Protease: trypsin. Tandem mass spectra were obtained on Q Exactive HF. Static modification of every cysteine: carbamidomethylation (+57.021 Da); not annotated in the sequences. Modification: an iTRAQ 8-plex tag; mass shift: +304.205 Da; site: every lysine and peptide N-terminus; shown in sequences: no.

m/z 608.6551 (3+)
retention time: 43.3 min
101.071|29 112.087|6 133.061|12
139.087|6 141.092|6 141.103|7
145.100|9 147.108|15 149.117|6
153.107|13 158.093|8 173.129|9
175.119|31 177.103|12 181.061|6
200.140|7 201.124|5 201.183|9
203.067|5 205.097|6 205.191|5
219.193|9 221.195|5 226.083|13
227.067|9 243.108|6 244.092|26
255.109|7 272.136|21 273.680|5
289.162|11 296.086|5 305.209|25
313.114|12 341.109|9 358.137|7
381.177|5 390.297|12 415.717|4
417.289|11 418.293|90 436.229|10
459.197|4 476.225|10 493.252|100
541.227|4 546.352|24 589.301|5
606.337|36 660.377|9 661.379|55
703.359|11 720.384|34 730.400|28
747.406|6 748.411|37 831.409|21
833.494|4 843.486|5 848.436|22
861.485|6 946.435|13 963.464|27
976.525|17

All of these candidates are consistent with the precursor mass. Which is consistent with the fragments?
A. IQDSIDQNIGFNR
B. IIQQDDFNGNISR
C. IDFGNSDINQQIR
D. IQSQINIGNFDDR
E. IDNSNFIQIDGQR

A: IQDSIDQNIGFNR.

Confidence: very strong, 99%
Ion assignments: 493.252 -> y4, 418.293 -> b1, 661.379 -> b3, 748.411 -> b4, 606.337 -> y5, 720.384 -> y6, 175.119 -> y1, 101.071 -> immonium Q, 730.400 -> b4-18, 963.464 -> y8, 244.092 -> int QD, 546.352 -> b2, 848.436 -> y7, 831.409 -> y7-17, 272.136 -> y2-17, 976.525 -> b6, 946.435 -> y8-17, 177.103 -> int GF-28, 390.297 -> a1, 289.162 -> y2, 703.359 -> y6-17, 436.229 -> y3, 476.225 -> y4-17, 173.129 -> int SI-28, 158.093 -> y1-17, 358.137 -> int DQN, 205.097 -> int GF, 243.108 -> int QN, 112.087 -> immonium R-17, 589.301 -> y5-17, 203.067 -> int DS, 843.486 -> b5-18, 201.124 -> int SI